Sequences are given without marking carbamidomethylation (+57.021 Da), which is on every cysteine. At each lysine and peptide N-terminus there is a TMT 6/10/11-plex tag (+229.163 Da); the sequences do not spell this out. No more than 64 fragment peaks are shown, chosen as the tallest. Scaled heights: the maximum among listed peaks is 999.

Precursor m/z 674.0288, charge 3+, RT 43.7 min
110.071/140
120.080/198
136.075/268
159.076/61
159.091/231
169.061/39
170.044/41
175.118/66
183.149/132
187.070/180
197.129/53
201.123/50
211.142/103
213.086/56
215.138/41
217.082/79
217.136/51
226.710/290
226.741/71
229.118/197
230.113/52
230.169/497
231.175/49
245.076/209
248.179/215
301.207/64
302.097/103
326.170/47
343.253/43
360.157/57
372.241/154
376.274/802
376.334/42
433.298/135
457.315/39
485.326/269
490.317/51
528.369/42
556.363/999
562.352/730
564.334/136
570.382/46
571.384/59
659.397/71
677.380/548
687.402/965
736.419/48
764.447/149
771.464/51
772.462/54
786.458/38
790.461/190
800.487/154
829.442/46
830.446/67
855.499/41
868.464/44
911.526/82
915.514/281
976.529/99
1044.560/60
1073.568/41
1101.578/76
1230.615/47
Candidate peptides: {"AALAMIDEGELDWK": 0.99}
Modified residues: only the fixed ones | Molecular formula: C85[13C]8H148N18[15N]2O27S | Theoretical neutral mass: 2019.0753 Da | Share of listed intensity explained: 71%
Fragment annotation:
y_1: 376.27
y_2: 562.35
y_3: 677.38
y_4: 790.46
y_6: 976.53
b_1: 301.21
b_2: 372.24
b_3: 485.33
b_4: 556.36
b_5: 687.40
b_6: 800.49
b_7: 915.51
b_8: 1044.56
b_9: 1101.58
b_10: 1230.62
y_4-H2O: 772.46
a_4: 528.37
a_9: 1073.57
internal EG-CO: 159.08
internal EG-H2O: 169.06
internal EG: 187.07
internal ID-CO: 201.12
internal DE-CO: 217.08
internal ID: 229.12
internal DE: 245.08
internal DEG: 302.10
internal MID: 360.16
Imm-W: 159.09
intact tag: 230.17
intact tag 13C: 231.18

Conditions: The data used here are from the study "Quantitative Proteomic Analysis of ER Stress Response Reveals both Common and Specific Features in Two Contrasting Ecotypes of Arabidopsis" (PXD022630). Sample organism: Arabidopsis thaliana. Experimental condition: material: whole seedlings. Proteins were proteolysed with trypsin. Data were collected with HCD fragmentation on Q Exactive.